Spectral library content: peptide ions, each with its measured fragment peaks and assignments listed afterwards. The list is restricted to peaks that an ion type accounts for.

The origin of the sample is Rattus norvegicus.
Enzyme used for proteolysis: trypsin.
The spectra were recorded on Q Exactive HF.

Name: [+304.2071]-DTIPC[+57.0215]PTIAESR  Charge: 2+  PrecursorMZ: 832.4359
- 175.119 <5> y_1
- 262.151 <9> y_2
- 305.214 <3> tag ion
- 420.241 <10> b_1
- 521.289 <13> b_2
- 606.378 <6> a_3
- 634.373 <24> b_3
- 756.389 <2> y_7-NH3
- 773.415 <6> y_7
- 891.456 <7> b_5
- 933.445 <2> y_8
- 1013.472 <4> y_9-NH3
- 1030.498 <40> y_9
- 1143.582 <5> y_10
- 1244.631 <26> y_11
- 1663.864 <100> precursor
Est. probability: 0.99

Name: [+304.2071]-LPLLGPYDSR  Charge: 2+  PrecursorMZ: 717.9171
- 136.076 <5> Imm-Y
- 175.119 <8> y_1
- 262.151 <64> y_2
- 305.214 <30> tag ion
- 390.303 <43> a_1
- 418.298 <98> b_1
- 628.435 <13> b_3
- 677.289 <6> y_6-NH3
- 694.315 <12> y_6
- 741.519 <9> b_4
- 798.540 <9> b_5
- 807.399 <9> y_7
- 1000.509 <7> y_9-NH3
- 1017.536 <91> y_9
- 1173.684 <7> b_8
- 1434.827 <100> precursor
Est. probability: 0.99

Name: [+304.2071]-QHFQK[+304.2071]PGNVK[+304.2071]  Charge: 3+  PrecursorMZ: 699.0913
- 110.071 <15> Imm-H
- 305.214 <31> tag ion
- 433.273 <28> b_1
- 451.320 <40> y_1
- 717.400 <18> b_3
- 818.505 <100> y_5
- 845.452 <22> b_4
- 1250.814 <12> y_6
- 1277.760 <49> b_5
- 1525.934 <13> y_8
- 1545.872 <25> b_8
- 1644.950 <12> b_9
- 1662.993 <23> y_9
Est. probability: 0.99

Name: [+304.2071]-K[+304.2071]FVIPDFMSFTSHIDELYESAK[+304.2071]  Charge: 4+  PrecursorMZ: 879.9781
- 110.071 <47> Imm-H
- 120.081 <15> Imm-F
- 451.320 <29> y_1
- 522.357 <18> y_2
- 609.389 <38> y_3
- 738.432 <36> y_4
- 884.584 <14> b_2
- 901.495 <52> y_5
- 955.657 <10> a_3
- 983.653 <50> b_3
- 1014.579 <17> y_6
- 1096.737 <100> b_4
- 1143.620 <10> y_7
- 1258.648 <29> y_8
- 1308.817 <36> b_6
- 1371.733 <11> y_9
- 1455.886 <32> b_7
- 1586.926 <27> b_8
- 1655.946 <23> b_9-H2O
- 1673.957 <34> b_9
- 1821.028 <13> b_10
- 1904.063 <19> b_11-H2O
- 1922.074 <24> b_11
- 1991.095 <30> b_12-H2O
- 2009.105 <15> b_12
- 2118.168 <22> a_13
- 2128.154 <20> b_13-H2O
- 2146.164 <21> b_13
- 2259.248 <15> b_14
- 2374.275 <67> b_15
- 2421.157 <17> y_18
- 2475.322 <20> a_16
- 2503.317 <83> b_16
- 2616.401 <29> b_17
Est. probability: 0.99